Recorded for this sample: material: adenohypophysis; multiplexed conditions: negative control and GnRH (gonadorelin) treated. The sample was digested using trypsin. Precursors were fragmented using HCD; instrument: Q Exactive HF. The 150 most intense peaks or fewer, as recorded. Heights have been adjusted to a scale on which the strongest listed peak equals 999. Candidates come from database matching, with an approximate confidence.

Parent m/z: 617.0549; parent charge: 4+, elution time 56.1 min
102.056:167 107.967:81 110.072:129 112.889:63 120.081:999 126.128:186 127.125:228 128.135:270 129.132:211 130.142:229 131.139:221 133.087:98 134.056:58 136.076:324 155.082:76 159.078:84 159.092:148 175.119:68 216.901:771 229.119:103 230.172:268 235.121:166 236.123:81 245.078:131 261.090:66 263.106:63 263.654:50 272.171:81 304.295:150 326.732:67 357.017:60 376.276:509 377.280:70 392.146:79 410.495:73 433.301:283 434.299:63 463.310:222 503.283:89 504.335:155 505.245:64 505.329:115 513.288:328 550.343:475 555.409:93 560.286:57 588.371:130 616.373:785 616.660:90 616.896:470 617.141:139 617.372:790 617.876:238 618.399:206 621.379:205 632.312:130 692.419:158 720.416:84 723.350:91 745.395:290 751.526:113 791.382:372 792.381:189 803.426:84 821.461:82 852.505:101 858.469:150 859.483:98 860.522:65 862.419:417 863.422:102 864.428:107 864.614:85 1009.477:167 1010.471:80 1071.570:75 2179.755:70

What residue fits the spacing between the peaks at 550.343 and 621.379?
Spacing 71.036 -> alanine (A), residue mass 71.037.

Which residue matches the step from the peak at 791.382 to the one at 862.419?
Taking the difference yields 71.037, in agreement with alanine (A), residue mass 71.037.

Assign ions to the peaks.
ion	m/z
immonium E	102.056
immonium F	120.081
reporter	126.128
reporter	127.125
reporter	128.135
reporter	129.132
reporter	130.142
reporter	131.139
immonium Y	136.076
internal-AS	159.078
internal-LD	229.119
tag ion	230.172
internal-DE	245.078
internal-ME	261.090
y1	376.276
y1 isotope	377.280
internal-DEF	392.146
y2	463.310
b3	513.288
y3	550.343
y4	621.379
y5	692.419
b5	791.382
b5 isotope	792.381
y6	821.461
b6	862.419
b6 isotope	863.422
b6 2nd isotope	864.428

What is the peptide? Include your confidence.
[+229.1629]-GPEYDAFLDEFMEAASSK[+229.1629] - confident, 99%

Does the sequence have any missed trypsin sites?
None present.